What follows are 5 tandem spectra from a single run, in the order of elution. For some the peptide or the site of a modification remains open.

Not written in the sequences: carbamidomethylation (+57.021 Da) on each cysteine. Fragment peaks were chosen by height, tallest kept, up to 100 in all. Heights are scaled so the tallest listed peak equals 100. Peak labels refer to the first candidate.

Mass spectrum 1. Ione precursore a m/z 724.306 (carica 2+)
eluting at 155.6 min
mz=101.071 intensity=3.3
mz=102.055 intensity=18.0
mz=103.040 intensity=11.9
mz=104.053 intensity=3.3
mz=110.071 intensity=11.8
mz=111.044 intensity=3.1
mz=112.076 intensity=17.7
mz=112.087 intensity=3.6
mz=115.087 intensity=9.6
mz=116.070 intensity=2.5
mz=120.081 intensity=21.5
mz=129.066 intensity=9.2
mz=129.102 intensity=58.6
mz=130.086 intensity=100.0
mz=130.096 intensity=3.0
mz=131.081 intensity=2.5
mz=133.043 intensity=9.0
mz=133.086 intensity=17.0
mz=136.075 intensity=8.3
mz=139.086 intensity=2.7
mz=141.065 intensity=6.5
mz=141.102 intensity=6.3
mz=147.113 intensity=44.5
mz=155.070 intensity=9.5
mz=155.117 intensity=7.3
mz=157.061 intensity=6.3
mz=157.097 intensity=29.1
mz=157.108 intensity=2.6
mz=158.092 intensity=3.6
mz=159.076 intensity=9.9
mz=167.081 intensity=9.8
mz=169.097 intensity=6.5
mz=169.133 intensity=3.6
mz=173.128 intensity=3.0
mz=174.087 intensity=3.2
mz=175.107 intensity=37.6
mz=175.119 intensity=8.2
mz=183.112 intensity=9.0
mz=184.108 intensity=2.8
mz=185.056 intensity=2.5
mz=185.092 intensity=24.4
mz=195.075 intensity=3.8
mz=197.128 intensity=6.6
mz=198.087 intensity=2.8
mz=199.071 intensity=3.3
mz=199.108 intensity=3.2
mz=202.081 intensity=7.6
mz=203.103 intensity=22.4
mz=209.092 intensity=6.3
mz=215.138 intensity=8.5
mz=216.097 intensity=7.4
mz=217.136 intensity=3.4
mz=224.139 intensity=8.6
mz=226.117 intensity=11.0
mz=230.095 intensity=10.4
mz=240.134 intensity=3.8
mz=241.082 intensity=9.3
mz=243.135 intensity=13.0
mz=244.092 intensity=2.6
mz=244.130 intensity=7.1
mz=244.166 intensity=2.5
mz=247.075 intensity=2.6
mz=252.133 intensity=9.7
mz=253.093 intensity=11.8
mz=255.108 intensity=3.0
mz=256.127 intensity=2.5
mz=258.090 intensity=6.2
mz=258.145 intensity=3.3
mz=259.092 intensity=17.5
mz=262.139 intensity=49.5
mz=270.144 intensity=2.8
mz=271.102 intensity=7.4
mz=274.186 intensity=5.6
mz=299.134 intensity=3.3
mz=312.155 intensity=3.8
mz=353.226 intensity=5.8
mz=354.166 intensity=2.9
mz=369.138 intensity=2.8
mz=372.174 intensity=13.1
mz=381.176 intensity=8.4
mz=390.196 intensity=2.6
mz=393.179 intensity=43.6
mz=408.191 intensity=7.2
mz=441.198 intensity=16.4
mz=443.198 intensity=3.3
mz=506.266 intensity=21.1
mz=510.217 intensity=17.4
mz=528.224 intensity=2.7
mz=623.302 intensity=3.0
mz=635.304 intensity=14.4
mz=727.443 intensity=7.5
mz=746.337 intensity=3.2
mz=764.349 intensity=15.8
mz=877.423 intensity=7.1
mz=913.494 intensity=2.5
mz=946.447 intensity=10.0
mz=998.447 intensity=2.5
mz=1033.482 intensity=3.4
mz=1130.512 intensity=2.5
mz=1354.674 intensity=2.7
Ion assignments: 147.113 is y1 +K | 262.139 is y2 +D | 393.179 is y3 +M | 506.266 is y4 +I | 635.304 is y5 +E | 764.349 is y6 +E | 877.423 is y7 +L | 203.103 is b2 +TT | 129.102 is y1-H2O | 130.086 is y1-NH3 | 244.130 is y2-H2O | 746.337 is y6-H2O | 946.447 is y8-H3PO4 | 1033.482 is y9-H3PO4 | 185.092 is b2-H2O | 299.134 is b3-H2O | 175.107 is a2 | 354.166 is LEE-H2O internal | 372.174 is LEE internal | 102.055 is imm(E) | 104.053 is imm(M)
Candidate sequences:
  TTNSS(ph)LEEIMDK - low
  TTNS(ph)SLEEIMDK - very low
Neutral mass: 1446.597 Da

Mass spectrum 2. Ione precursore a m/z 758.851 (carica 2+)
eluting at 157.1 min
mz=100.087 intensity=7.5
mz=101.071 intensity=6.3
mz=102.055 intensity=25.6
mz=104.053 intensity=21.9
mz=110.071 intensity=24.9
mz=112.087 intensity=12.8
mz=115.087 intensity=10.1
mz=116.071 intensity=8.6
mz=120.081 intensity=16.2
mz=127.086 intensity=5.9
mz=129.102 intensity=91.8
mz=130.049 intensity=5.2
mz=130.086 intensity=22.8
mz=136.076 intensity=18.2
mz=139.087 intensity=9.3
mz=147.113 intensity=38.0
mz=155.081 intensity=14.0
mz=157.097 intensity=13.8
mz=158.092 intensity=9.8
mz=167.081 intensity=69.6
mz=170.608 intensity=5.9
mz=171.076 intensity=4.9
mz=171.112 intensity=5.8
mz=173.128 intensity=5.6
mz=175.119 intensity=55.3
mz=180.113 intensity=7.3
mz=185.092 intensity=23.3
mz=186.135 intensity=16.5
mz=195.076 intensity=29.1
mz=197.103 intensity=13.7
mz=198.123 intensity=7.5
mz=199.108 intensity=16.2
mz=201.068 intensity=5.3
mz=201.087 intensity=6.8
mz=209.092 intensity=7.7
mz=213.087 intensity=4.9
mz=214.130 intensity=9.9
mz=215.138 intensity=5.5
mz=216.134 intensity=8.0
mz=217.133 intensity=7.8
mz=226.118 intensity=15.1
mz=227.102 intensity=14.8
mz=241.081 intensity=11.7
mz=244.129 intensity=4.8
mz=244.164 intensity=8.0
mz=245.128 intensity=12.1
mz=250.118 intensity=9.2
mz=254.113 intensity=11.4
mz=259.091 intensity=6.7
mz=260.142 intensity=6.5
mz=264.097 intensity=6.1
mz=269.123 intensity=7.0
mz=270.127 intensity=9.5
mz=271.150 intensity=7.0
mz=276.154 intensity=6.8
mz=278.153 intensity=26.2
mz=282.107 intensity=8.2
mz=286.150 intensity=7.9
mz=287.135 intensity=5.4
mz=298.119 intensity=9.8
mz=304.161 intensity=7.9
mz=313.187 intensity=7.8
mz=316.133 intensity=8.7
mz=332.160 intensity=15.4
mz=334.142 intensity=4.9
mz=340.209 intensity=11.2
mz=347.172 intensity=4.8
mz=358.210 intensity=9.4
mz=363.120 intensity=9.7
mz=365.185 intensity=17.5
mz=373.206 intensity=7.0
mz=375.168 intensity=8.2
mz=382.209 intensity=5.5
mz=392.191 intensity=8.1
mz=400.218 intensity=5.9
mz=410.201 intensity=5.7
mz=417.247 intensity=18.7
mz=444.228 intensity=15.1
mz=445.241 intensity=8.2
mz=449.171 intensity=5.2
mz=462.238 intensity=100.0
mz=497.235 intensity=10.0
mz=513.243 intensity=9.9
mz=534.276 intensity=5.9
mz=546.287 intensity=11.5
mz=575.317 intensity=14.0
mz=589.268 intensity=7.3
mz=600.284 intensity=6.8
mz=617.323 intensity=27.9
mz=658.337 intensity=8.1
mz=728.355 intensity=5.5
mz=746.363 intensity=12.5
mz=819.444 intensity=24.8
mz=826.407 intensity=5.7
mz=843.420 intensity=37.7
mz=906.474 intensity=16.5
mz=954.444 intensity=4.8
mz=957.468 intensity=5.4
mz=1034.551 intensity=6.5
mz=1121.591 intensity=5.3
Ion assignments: 147.113 is y1 +K | 278.153 is y2 +M | 365.185 is y3 +S | 462.238 is y4 +P | 575.317 is y5 +L | 819.444 is y7 +PF | 906.474 is y8 +S | 1121.591 is y10 +SK | 129.102 is y1-H2O | 130.086 is y1-NH3 | 260.142 is y2-H2O | 347.172 is y3-H2O | 444.228 is y4-H2O | 201.068 is b2-H3PO4 | 298.119 is b3-H3PO4 | 513.243 is b5-H3PO4 | 600.284 is b6-H3PO4 | 313.187 is PSK internal | 316.133 is PSM internal | 332.160 is SPF internal | 358.210 is PFL internal | 400.218 is PSKS internal | 445.241 is SPFL internal | 104.053 is imm(M) | 120.081 is imm(F)
Candidate sequences:
  MS(ph)PSKSPFLPSMK - fairly high
  MSPS(ph)KSPFLPSMK - very low
Neutral mass: 1515.687 Da

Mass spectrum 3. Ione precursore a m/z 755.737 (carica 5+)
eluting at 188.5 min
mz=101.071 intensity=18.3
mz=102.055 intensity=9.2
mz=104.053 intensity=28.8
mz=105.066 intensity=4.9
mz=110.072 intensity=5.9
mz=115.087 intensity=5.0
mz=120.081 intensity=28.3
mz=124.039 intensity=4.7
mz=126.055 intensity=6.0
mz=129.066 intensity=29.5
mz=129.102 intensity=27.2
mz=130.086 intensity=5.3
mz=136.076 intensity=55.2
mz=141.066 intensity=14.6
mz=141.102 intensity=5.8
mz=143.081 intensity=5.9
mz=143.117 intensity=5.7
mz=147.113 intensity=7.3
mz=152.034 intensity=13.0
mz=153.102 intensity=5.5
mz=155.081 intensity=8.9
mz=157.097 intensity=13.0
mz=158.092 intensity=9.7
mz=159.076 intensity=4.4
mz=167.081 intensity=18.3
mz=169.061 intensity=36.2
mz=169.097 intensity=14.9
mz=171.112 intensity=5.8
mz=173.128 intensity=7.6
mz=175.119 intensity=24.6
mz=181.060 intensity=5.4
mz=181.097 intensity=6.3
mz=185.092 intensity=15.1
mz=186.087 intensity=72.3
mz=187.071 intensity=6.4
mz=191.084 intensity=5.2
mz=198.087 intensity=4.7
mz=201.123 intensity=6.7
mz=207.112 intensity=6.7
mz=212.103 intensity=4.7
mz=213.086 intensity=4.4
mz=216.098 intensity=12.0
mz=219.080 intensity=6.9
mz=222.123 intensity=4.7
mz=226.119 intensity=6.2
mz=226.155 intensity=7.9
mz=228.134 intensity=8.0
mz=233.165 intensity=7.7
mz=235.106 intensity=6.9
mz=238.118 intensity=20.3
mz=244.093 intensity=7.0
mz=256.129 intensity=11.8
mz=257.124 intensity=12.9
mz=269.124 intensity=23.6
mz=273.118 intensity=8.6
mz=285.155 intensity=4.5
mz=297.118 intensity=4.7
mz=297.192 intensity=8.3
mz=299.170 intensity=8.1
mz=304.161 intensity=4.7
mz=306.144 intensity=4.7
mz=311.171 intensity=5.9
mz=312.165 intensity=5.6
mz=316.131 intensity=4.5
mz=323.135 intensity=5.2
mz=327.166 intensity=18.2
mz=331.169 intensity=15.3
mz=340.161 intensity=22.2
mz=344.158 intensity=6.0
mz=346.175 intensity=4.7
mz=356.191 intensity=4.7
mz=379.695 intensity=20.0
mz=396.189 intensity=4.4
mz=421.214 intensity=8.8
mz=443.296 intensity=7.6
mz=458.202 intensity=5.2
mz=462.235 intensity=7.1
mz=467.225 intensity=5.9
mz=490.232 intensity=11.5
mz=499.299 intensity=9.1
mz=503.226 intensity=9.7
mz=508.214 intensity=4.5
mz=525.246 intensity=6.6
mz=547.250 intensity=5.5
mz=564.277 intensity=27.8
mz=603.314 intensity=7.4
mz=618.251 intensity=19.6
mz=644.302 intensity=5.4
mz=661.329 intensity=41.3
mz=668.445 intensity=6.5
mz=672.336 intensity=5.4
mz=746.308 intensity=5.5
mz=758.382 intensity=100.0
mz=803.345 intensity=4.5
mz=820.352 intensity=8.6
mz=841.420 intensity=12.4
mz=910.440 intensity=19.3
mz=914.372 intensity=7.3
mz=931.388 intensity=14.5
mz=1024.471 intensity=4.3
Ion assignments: 175.119 is y1 +R | 304.161 is y2 +E | 467.225 is y3 +Y | 564.277 is y4 +P | 661.329 is y5 +P | 331.169 is y5²⁺ | 758.382 is y6 +P | 379.695 is y6²⁺ | 186.087 is b2 +GQ | 340.161 is b4 +PG | 525.246 is b6 +NA | 931.388 is b10 | 547.250 is y4-NH3 | 644.302 is y5-NH3 | 841.420 is y7-H3PO4 | 421.214 is y7-H3PO4²⁺ | 169.061 is b2-NH3 | 323.135 is b4-NH3 | 508.214 is b6-NH3 | 914.372 is b10-NH3 | 158.092 is a2 | 312.165 is a4 | 115.087 is AA-CO internal | 129.066 is GA internal | 141.066 is SA-H2O internal | 143.081 is AA internal | 143.117 is AV-CO internal | 155.081 is PG internal | 157.097 is PS-CO internal | 159.076 is SA internal | 167.081 is PS-H2O internal | 171.112 is AV internal | 173.128 is LS-CO internal | 185.092 is PS internal | 191.084 is SM-CO internal | 198.087 is SQ-H2O internal | 201.123 is LS internal | 207.112 is AY-CO internal | 216.098 is SQ internal | 219.080 is SM internal | 226.119 is QP internal | 228.134 is GAV internal | 235.106 is AY internal | 238.118 is PSA-H2O internal | 244.093 is DGA internal | 256.129 is PSA internal | 257.124 is AGQ internal | 269.124 is PGN internal | 273.118 is SQG internal | 285.155 is VAN internal | 299.170 is GAVA internal | 306.144 is AAY internal | 327.166 is PSAA internal | 344.158 is SQGA internal | 356.191 is QGAV internal | 490.232 is PSAAY internal | 503.226 is PGNAY internal | 603.314 is PSAAYL internal | 618.251 is PGNAYD internal | 101.071 is imm(Q) | 102.055 is imm(E) | 104.053 is imm(M) | 136.076 is imm(Y)
Candidate sequences:
  GQPGNAYDGAGQPSAAYLSMSQGAVANANST(ph)PPPYER - fairly high
Neutral mass: 3773.649 Da

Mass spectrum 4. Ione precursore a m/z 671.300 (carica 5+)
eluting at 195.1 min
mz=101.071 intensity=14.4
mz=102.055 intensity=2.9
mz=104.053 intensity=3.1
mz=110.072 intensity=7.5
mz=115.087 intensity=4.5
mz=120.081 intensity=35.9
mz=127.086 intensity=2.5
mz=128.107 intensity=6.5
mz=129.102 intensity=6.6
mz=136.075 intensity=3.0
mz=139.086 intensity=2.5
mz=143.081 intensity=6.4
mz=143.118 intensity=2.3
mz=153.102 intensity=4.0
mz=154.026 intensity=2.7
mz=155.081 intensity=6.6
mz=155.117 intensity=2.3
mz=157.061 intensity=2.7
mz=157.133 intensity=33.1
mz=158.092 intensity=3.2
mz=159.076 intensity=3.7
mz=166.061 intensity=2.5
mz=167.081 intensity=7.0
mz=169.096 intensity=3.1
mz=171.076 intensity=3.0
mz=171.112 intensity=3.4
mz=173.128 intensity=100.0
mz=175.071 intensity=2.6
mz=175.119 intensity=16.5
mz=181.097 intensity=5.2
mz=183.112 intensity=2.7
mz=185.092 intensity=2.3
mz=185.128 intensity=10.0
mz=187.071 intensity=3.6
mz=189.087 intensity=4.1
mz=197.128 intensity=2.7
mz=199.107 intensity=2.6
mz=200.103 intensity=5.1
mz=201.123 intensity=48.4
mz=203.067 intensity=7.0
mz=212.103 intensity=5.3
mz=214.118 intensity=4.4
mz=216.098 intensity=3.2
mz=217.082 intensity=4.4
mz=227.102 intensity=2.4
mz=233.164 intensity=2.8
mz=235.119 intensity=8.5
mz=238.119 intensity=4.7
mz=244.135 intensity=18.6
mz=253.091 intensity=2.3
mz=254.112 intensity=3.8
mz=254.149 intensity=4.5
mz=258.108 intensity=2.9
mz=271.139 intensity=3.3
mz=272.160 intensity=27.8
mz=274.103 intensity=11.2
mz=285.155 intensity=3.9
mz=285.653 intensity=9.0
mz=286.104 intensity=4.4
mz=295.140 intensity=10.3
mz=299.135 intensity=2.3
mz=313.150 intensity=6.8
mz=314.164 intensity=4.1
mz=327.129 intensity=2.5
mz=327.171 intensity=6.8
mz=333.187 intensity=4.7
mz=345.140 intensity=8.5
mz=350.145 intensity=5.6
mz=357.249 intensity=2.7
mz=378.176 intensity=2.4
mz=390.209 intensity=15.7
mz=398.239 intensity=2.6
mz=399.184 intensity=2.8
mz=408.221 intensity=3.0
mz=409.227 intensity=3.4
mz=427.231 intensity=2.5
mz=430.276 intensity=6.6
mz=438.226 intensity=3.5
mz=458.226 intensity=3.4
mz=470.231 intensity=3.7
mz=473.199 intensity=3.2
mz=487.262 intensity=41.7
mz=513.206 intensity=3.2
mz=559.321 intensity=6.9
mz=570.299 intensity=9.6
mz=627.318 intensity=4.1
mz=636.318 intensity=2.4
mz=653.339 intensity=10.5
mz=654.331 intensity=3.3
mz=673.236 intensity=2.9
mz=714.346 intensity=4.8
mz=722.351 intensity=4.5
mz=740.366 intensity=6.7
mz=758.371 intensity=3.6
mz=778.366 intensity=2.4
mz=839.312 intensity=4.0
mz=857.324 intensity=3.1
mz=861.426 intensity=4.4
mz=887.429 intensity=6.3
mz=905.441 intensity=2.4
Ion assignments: 175.119 is y1 +R | 333.187 is y3 +GT | 390.209 is y4 +G | 487.262 is y5 +P | 244.135 is y5²⁺ | 201.123 is b2 +TV | 272.160 is b3 +A | 158.092 is y1-NH3 | 470.231 is y5-NH3 | 570.299 is y6-H3PO4 | 285.653 is y6-H3PO4²⁺ | 758.371 is y8-H3PO4 | 905.441 is y9-H3PO4 | 183.112 is b2-H2O | 254.149 is b3-H2O | 173.128 is a2 | 115.087 is AA-CO internal | 127.086 is PG-CO internal | 143.081 is AA internal | 143.118 is VA-CO internal | 155.081 is PG internal | 157.133 is AI-CO internal | 159.076 is GT internal | 171.076 is ST-H2O internal | 171.112 is VA internal | 181.097 is TP-H2O internal | 185.128 is AI internal | 187.071 is DA internal | 189.087 is ST internal | 199.107 is TP internal | 200.103 is AQ internal | 212.103 is PGG internal | 216.098 is GGT internal | 235.119 is PH internal | 253.091 is HD internal | 258.108 is DAA internal | 271.139 is AAQ internal | 313.150 is TPGG internal | 350.145 is PHD internal | 513.206 is PHDY internal | 673.236 is PHDYC internal | 101.071 is imm(Q) | 110.072 is imm(H) | 120.081 is imm(F) | 136.075 is imm(Y)
Candidate sequences:
  TVAIS(ph)DAAQLPHDYCTTPGGTLFSTT(ph)PGGTR - very low
  TVAISDAAQLPHDYCTT(ph)PGGTLFSTT(ph)PGGTR - very low
  TVAISDAAQLPHDYCT(ph)TPGGTLFSTT(ph)PGGTR - very low
Neutral mass: 3351.464 Da

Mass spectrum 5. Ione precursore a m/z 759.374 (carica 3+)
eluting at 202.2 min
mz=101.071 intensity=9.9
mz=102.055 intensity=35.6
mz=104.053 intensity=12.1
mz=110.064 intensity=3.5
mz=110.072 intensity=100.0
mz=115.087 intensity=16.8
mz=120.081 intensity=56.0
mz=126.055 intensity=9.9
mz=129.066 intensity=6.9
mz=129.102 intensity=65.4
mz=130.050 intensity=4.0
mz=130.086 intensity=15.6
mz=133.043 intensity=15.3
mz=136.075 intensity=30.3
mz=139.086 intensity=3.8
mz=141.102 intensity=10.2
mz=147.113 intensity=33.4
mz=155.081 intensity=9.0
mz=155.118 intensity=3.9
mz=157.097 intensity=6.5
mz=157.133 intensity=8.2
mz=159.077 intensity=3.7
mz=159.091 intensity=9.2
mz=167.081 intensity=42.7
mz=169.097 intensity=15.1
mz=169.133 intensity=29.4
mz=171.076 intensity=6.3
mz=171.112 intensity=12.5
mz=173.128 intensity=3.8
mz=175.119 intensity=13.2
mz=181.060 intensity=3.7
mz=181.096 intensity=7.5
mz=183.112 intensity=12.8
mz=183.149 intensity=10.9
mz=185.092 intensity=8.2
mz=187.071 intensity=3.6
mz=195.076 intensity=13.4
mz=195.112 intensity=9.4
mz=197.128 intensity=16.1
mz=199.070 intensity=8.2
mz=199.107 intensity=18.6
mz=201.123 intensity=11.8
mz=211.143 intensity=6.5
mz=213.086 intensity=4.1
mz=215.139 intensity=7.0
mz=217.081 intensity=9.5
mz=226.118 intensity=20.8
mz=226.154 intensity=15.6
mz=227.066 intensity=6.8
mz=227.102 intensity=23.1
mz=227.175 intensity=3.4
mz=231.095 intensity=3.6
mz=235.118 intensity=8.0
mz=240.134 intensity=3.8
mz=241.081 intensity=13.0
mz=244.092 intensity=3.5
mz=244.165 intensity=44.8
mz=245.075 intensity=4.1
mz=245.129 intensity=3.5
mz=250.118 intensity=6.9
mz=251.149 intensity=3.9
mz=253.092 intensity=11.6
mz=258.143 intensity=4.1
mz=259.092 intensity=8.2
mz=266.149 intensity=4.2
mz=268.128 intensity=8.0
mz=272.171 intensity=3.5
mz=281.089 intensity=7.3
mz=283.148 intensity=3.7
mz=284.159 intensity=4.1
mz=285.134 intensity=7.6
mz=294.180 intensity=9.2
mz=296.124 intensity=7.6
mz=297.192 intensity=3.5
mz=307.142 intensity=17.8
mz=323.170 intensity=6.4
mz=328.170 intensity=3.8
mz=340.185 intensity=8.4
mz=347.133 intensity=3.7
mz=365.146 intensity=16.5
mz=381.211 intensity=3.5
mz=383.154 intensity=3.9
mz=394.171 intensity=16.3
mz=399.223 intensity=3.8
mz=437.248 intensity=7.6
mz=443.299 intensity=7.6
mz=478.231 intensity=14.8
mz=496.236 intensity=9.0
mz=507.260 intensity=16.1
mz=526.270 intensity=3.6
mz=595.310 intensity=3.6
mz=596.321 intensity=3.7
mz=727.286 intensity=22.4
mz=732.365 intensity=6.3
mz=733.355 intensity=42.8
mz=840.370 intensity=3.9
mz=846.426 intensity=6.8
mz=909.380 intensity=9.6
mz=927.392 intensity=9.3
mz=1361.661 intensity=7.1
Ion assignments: 147.113 is y1 +K | 307.142 is y2 +C | 394.171 is y3 +S | 507.260 is y4 +L | 733.355 is y6 +PE | 201.123 is b2 +LS | 399.223 is b4 +PT | 129.102 is y1-H2O | 130.086 is y1-NH3 | 245.129 is y4-H2O²⁺ | 183.112 is b2-H2O | 381.211 is b4-H2O | 173.128 is a2 | 328.170 is PVM internal | 340.185 is LPE internal | 437.248 is SLVH internal | 102.055 is imm(E) | 104.053 is imm(M) | 110.072 is imm(H) | 133.043 is imm(C(cam))
Candidate sequences:
  LSPTSLVHPVMS(ph)TLPELSCK - low
  LSPTS(ph)LVHPVMSTLPELSCK - very low
  LS(ph)PTSLVHPVMSTLPELSCK - very low
  LSPTSLVHPVMST(ph)LPELSCK - very low
Neutral mass: 2275.100 Da

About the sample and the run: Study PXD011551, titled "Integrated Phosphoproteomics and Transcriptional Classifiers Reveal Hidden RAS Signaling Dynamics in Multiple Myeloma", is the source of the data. Origin (species): Homo sapiens. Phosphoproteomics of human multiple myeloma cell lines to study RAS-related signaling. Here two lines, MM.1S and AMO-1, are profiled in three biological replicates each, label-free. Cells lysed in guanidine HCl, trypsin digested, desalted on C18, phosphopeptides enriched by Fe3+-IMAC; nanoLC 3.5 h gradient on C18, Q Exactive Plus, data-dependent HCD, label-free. The sample: health: multiple myeloma; strain: MM.1S; extract: phosphopeptide enrichment (Fe3+-IMAC). Proteins were cut into peptides with trypsin. The measurements used Q Exactive Plus as the mass spectrometer and HCD for fragmentation.